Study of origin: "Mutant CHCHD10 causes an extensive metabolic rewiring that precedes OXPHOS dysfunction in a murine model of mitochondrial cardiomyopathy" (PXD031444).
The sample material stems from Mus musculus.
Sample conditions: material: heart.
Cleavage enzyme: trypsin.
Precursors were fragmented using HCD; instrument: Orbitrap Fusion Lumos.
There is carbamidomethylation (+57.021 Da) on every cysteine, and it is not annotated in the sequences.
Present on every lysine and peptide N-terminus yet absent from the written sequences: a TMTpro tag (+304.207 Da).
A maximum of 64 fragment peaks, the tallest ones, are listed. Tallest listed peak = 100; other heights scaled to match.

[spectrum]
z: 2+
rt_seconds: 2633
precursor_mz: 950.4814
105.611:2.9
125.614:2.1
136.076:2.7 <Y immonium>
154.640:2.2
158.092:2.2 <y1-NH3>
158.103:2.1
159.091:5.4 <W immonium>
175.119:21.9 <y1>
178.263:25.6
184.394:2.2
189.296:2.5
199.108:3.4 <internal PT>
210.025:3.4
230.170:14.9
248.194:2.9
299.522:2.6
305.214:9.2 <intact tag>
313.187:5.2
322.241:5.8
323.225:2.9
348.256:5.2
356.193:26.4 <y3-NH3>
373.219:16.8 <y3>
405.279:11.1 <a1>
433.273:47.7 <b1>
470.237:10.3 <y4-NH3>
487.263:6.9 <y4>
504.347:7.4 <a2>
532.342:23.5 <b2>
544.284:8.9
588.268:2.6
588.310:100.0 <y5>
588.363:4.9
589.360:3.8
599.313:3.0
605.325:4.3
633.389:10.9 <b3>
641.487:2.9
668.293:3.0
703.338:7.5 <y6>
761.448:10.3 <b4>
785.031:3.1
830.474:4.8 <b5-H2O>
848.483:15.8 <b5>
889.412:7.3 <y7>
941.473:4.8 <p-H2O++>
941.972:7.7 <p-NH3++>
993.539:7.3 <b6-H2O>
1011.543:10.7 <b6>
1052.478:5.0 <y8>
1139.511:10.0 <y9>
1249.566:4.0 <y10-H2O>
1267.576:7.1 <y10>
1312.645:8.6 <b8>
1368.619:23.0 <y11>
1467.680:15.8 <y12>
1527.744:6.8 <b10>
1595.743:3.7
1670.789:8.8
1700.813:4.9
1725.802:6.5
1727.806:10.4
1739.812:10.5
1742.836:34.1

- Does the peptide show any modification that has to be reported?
  No, none.

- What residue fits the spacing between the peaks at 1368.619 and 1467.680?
  A gap of 99.061 fits valine (V), residue mass 99.068.

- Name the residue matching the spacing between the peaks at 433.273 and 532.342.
  The residue mass of valine (V) is 99.068, which matches the gap of 99.069.

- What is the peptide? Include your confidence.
  QVTQSYWDTNPTR 99%

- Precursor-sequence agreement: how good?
  The expected m/z is 950.4796, making the error +1.9 ppm.

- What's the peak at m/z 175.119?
  m/z: 175.119 | Ion: y1 | Description: the last residue (R), charge 1+

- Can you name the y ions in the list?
  y1, y3, y4, y5, y6, y7, y8, y9, y10, y11 and y12.

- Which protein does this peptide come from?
  Thrombospondin-1 (Thbs1, P35441), residues 1042 to 1054.